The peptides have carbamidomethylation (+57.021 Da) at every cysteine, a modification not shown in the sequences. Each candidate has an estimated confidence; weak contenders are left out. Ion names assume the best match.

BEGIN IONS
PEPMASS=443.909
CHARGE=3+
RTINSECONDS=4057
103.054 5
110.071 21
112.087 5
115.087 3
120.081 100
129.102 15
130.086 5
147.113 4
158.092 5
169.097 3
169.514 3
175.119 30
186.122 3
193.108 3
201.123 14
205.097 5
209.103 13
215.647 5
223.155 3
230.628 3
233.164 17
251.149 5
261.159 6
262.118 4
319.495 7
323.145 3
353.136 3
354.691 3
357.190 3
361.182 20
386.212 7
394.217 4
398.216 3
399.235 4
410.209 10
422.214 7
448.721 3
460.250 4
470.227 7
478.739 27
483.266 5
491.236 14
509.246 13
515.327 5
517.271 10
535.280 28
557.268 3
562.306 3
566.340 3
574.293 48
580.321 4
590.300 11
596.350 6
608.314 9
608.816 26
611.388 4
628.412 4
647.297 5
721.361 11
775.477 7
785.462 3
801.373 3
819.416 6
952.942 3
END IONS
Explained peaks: 175.119 -> y(1) +R | 215.647 -> y(3)(2+) +VR | 819.416 -> y(6) +MEE | 410.209 -> y(6)(2+) | 478.739 -> y(7)(2+) +H | 319.495 -> y(7)(3+) | 535.280 -> y(8)(2+) +L | 357.190 -> y(8)(3+) | 608.816 -> y(9)(2+) +F | 261.159 -> b(2) +IF | 158.092 -> y(1)-NH3 | 470.227 -> y(7)-NH3(2+) | 233.164 -> a(2) | 223.155 -> int. LH-CO | 251.149 -> int. LH | 398.216 -> int. FLH | 110.071 -> imm H | 112.087 -> imm R-NH3 | 120.081 -> imm F
Putative peptide: IFLHMEEVRR [99%]
Modified residues: none | Calculated mass: 1328.7023 Da | Backbone bonds with an ion: 6 of 9 | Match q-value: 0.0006 | Observed mass: 1328.705 Da | Order taken from the database: M5-E7, V8-R9
Probably mixed in: AHGGVSVFGGVGER/3 at m/z 443.56, with 209.103 -> b(2) | 323.145 -> b(4) | 361.182 -> y(3) | 422.214 -> b(5) | 460.250 -> y(4) | 509.246 -> b(6) | 517.271 -> y(5) | 574.293 -> y(6) | 608.314 -> b(7) | 721.361 -> y(7)

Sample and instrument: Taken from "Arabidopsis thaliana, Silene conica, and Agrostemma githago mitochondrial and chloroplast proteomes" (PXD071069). The study asks how loss of mitochondrial tRNA and ribosomal protein genes has reshaped the mitochondrial translation machinery, by comparing proteomes of purified mitochondria, purified chloroplasts and total leaf tissue across flowering plants with different mitochondrial gene content. Two biological replicates were taken per species and sample type. This subset holds the Arabidopsis thaliana purified chloroplast replicates. Conditions of this sample: organism: Arabidopsis thaliana; strain: Col-0; material: purified chloroplasts from rosette leaves; time: about 9 weeks after sowing; medium: potting mix, short day (10 h light); extract: PreOmics iST lysis, S-trap tryptic digest. Digestion protease: trypsin. Acquisition: HCD on Q Exactive HF.